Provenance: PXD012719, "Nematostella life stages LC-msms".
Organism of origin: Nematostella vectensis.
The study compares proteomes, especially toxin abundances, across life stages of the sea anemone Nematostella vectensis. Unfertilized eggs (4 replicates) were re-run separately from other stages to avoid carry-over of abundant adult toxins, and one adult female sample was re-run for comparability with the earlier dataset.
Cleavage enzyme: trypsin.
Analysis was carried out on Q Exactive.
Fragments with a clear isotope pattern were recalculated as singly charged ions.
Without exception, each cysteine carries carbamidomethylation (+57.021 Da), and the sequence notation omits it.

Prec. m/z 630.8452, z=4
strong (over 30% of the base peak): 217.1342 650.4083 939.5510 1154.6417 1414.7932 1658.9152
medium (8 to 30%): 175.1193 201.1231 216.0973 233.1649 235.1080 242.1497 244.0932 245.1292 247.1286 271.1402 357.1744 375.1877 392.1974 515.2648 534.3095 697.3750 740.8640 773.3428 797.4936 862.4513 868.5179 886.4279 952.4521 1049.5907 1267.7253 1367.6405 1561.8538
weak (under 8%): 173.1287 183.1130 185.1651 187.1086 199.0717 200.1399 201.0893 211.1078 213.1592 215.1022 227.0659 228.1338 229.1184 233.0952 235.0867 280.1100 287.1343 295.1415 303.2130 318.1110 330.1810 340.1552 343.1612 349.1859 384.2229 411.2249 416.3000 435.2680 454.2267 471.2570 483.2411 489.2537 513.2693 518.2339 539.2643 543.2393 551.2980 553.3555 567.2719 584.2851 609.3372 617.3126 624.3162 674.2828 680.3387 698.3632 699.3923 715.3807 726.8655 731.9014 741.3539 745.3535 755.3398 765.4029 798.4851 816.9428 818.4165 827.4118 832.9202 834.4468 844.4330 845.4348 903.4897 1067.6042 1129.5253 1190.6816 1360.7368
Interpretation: LMGVNLSFPFFLSQAAFPHLKR (0.99)
Modified residues: none; Theoretical neutral mass: 2519.3511 Da; Intensity explained: 66%; Protein: Pteridine reductase (NEMVEDRAFT_v1g203195, A7RWI1); Protein positions: 427-448; Observed mass: 2519.352 Da; Order taken from the database: L1-M2, G3-N5, L6-S7, A16-F17
Assignments:
mz,ion
173.1287,internal-LS-CO
175.1193,y1
183.1130,internal-LS-H2O
200.1399,y3-NH3++
201.1231,internal-LS
216.0973,internal-SQ
217.1342,a2
228.1338,internal-NL
235.1080,internal-SF
245.1292,b2
271.1402,internal-GVN
287.1343,internal-SQA
295.1415,internal-FF
303.2130,y2
384.2229,internal-GVNL
392.1974,internal-FPF
416.3000,y3
515.2648,b5
534.3095,y9++
539.2643,internal-FPFF
553.3555,y4
650.4083,y5
697.3750,b7-H2O
699.3923,y12-NH3++
715.3807,b7
844.4330,b8-H2O
862.4513,b8
868.5179,y7
903.4897,y15++
939.5510,y8
1067.6042,y9
1154.6417,y10
1267.7253,y11
1414.7932,y12
1561.8538,y13
1658.9152,y14